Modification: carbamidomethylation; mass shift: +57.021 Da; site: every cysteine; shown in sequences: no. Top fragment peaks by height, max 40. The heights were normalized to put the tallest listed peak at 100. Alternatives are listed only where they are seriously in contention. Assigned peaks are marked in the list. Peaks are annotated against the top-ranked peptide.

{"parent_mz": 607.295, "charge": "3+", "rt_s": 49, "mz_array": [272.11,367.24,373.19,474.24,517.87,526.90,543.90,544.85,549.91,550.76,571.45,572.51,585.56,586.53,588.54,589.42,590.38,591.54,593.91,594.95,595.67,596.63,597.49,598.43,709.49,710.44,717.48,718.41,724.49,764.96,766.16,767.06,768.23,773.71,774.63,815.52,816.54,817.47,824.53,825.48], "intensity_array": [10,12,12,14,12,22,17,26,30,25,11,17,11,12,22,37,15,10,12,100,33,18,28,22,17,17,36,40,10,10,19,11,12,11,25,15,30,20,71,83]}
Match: not identified
Observed mass: 1818.863 Da

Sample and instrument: Cells pelleted and boiled in SDS buffer; SDS-PAGE with six gel slices per lane; TCEP reduction, iodoacetamide alkylation, trypsin digestion; label-free HPLC-ESI-MS/MS on an LTQ Orbitrap Velos Pro. Protease for the digest: trypsin. Tandem mass spectra were obtained on LTQ Orbitrap Velos. Fragment tolerance: 0.5 m/z.